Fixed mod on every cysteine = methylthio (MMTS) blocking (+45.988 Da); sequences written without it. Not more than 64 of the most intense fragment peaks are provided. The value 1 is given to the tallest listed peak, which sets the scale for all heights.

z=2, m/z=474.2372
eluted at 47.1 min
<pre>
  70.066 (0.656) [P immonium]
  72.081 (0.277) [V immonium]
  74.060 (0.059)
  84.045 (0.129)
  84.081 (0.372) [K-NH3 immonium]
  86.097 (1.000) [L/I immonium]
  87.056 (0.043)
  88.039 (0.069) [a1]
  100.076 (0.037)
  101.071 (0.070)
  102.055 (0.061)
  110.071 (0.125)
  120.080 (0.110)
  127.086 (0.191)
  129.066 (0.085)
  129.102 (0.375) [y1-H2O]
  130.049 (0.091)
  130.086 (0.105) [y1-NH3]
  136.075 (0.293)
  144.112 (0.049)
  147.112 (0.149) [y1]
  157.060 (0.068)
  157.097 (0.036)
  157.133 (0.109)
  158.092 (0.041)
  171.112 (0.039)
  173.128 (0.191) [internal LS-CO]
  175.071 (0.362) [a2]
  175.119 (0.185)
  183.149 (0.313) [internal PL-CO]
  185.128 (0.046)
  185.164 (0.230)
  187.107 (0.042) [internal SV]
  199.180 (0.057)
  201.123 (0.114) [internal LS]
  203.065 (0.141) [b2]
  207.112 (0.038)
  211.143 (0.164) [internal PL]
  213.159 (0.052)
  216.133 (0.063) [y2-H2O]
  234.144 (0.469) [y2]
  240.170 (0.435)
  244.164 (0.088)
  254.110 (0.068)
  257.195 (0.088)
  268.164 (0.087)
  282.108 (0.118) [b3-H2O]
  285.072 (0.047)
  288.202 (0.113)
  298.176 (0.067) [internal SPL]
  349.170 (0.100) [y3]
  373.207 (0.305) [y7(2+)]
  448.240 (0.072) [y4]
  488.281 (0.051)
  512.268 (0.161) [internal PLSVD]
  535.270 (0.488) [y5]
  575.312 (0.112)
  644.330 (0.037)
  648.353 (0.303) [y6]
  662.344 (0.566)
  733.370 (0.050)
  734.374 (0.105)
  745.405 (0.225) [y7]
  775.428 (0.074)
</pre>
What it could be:
1. DSPLSVDSK (0.99)
Calculated mass: 946.4607 Da
Backbone bonds with an ion: 7 of 8
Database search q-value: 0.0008
From protein: Dolichyl-phosphate-mannose--protein mannosyltransferase 4 (PMT4, P46971)
Residues: 324-332
Protein's organism: Saccharomyces cerevisiae

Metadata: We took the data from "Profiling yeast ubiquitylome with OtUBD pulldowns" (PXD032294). The sample was obtained from Saccharomyces cerevisiae. Sample details: material: whole cell lysate, affinity pulldown eluate; medium: YPD; time: mid-exponential phase. Digested with trypsin. Spectra were acquired on Q Exactive.